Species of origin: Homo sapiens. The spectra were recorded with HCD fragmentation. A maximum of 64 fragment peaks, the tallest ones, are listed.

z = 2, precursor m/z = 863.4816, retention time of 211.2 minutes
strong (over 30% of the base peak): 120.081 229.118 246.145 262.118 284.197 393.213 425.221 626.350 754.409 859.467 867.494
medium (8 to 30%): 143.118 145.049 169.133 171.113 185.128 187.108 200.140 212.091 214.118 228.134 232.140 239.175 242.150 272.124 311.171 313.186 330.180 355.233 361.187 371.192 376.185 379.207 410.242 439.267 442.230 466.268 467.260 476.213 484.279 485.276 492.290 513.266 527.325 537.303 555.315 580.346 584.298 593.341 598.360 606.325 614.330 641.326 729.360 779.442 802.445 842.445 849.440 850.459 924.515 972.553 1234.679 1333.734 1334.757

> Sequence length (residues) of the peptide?
A total of 18 residues.

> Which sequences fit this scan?
#1 GLIAEAAQLGPVGGVFNL: 99%

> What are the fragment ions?
246.145 y2; 393.213 y3; 606.325 y6; 802.445 y8; 859.467 y9; 972.553 y10; 171.113 b2; 284.197 b3; 355.233 b4; 484.279 b5; 555.315 b6; 626.350 b7; 754.409 b8; 867.494 b9; 924.515 b10; 1234.679 b14; 228.134 y2-H2O; 229.118 y2-NH3; 376.185 y3-NH3; 842.445 y9-NH3; 466.268 b5-H2O; 537.303 b6-H2O; 850.459 b9-NH3; 143.118 a2; 598.360 a7; 185.128 IA internal; 214.118 VGG internal; 242.150 QL internal; 262.118 FN internal; 272.124 AEA internal; 311.171 GPVG internal; 313.186 AQL internal; 361.187 VFN internal; 410.242 PVGGV internal; 120.081 imm F

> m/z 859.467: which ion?
The ion observed at m/z 859.467 is y9. It represents the last 9 residues (GPVGGVFNL), charge 1+.